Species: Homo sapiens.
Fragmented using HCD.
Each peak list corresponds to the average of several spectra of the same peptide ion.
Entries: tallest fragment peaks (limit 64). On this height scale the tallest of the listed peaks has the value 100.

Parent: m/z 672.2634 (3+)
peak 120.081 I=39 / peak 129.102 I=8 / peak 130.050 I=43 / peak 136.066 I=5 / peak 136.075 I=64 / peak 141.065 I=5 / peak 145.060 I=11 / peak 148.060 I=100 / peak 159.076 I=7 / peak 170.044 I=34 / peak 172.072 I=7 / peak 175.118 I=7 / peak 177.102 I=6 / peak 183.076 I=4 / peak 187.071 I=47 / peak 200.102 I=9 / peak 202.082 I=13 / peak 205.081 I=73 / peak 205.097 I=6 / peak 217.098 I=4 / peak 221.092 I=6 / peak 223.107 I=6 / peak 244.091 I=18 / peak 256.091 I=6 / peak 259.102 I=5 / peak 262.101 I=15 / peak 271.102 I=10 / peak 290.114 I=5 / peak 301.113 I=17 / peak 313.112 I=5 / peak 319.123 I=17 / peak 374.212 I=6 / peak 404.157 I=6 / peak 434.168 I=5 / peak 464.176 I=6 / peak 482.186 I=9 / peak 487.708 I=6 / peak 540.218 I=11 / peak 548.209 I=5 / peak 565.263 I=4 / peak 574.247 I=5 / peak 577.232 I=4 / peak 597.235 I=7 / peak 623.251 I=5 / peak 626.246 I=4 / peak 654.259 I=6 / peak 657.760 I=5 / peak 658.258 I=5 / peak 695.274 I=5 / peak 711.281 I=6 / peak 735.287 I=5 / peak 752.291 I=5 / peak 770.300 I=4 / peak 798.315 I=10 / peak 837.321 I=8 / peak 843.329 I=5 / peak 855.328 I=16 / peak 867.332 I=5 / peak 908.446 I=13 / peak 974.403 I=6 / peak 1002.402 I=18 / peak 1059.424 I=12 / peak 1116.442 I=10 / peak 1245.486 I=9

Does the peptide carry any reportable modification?
No, none.

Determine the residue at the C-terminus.
E = glutamate.

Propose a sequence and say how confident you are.
GGSGGSHGGGSGFGGESGGSYGGGE (99%)

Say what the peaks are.
y1: 148.060
y2: 205.081
immonium Y: 136.075
y2-H2O: 187.071
y1-H2O: 130.050
immonium F: 120.081
b13: 1002.402
y3-H2O: 244.091
y4-H2O: 301.113
y4: 319.123
b12: 855.328
y3: 262.101
b3: 202.082
b14: 1059.424
b7: 540.218
internal GS: 145.060
b11: 798.315
b15: 1116.442
y5: 482.186
b16: 1245.486
b12-H2O: 837.321
b8: 597.235
internal GGG: 172.072
internal YG: 221.092
internal GF-CO: 177.102
b10: 711.281
internal GF: 205.097
y5-H2O: 464.176
a13: 974.403
b9: 654.259
b8-H2O^2: 290.114
b17-H2O^2 isotope: 658.258
y9-H2O: 752.291
b4: 259.102
b16^2: 623.251
b18^2: 695.274
b17-H2O^2: 657.760
y9: 770.300
y7: 626.246

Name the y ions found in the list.
y1, y2, y3, y4, y5, y7 and y9.

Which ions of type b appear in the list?
b3, b4, b7, b8, b9, b10, b11, b12, b13, b14, b15, b16 and b18.